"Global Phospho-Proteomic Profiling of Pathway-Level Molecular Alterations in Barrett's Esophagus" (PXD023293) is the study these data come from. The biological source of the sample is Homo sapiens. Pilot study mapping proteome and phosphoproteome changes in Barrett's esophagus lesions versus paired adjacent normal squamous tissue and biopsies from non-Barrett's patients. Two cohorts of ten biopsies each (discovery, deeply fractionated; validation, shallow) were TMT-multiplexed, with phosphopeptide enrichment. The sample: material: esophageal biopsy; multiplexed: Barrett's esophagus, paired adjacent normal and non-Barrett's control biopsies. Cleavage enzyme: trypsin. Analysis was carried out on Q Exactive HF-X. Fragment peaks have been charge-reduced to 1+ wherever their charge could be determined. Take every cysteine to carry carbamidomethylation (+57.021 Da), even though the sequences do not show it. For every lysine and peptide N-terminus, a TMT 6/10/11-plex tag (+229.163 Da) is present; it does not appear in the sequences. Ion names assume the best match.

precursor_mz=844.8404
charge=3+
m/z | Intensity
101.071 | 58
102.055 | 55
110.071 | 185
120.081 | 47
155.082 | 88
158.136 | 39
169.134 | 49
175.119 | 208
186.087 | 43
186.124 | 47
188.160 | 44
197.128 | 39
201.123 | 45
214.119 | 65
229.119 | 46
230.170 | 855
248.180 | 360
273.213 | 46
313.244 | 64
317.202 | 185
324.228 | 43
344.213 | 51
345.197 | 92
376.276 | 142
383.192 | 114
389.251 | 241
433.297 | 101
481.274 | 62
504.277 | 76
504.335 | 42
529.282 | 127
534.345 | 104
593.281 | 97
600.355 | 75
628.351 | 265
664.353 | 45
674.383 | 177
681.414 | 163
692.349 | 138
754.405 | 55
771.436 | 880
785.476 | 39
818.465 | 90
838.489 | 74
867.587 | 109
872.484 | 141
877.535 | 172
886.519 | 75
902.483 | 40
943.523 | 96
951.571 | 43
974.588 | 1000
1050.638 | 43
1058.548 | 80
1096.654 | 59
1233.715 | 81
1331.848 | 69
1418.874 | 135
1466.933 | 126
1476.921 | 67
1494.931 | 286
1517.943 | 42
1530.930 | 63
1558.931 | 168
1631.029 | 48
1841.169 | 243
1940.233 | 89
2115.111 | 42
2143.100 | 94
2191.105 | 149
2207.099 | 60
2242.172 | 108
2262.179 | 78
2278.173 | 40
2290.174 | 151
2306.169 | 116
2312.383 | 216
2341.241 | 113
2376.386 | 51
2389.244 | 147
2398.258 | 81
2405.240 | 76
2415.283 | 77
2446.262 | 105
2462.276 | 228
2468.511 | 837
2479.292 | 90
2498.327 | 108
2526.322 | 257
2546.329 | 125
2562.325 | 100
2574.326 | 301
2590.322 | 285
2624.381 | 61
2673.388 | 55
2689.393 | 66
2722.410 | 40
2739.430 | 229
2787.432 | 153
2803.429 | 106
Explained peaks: immonium F (120.08); cleaved tag (230.17); a1 (317.20); internal PIL (324.23); b1 (345.20); y1 (376.28); y2 (433.30); b3-CH4SO (529.28); y3 (534.35); b3 (593.28); b4-CH4SO (628.35); a4 (664.35); y4 (681.41); b4 (692.35); b6-CH4SO (838.49); internal PILVSK (867.59); y6 (877.54); b6 (902.48); b7-CH4SO (951.57); y7 (974.59); b8-CH4SO (1050.64); y8 (1331.85); y9 (1418.87); b10-CH4SO (1494.93); y10 (1517.94); a10 (1530.93); b10 (1558.93); y11 (1631.03); y13 (1841.17); y14 (1940.23)
Likeliest peptide: DM[Oxidation]TVPILVSKPPVFTGK
Certainty: 99%
Molecular formula: C109[13C]12H201N22[15N]3O30S | Calculated mass: 2531.5006 Da | Share of listed intensity explained: 36% | Bonds covered: 13 of 16 | Taxon: Homo sapiens | Precursor neutral mass: 2531.499 Da | Stretches of unproven order: M2-T3, P5-I6, P12-V13